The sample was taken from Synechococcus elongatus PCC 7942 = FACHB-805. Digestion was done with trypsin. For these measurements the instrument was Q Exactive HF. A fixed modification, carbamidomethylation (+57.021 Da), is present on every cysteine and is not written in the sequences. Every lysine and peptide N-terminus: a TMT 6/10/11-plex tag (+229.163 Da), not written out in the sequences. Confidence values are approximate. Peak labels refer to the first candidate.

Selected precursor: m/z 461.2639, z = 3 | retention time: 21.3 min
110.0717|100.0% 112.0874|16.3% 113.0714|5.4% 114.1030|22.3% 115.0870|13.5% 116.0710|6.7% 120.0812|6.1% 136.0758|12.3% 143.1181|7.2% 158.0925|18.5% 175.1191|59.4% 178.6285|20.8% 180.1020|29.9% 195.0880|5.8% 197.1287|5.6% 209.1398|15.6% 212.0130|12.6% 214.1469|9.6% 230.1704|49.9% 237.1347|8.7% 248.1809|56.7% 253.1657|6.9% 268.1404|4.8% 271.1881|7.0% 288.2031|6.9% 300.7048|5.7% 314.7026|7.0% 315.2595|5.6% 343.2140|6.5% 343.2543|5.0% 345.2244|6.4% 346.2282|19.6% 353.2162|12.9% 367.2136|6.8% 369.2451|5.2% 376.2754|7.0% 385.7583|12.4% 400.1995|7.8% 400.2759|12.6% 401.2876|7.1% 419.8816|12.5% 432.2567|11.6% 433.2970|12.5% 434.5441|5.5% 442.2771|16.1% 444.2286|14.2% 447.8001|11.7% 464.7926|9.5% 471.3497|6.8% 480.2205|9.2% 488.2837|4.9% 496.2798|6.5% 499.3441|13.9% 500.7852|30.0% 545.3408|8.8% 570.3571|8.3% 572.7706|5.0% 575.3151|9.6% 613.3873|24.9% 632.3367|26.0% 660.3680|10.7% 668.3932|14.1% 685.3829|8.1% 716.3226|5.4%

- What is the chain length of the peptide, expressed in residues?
  Residue count: 11.

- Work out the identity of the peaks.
  y1 175.1191, y4 488.2837, y5 575.3151, y6 632.3367, b1 343.2543, b2 400.2759, b3 499.3441, b4 613.3873, y1-NH3 158.0925, b5-NH3++ 367.2136, a1 315.2595, a3 471.3497, immonium H 110.0717, immonium R-NH3 112.0874, cleaved tag 230.1704

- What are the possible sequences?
  IGVNHGSLAER (high, 99%)

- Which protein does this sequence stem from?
  4-hydroxy-3-methylbut-2-en-1-yl diphosphate synthase (ferredoxin) (ispG, Q31QC4), residues 172 to 182.

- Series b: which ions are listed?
  b1, b2, b3 and b4.

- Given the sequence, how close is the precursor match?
  With a calculated m/z of 461.2632, the error comes to +1.6 ppm.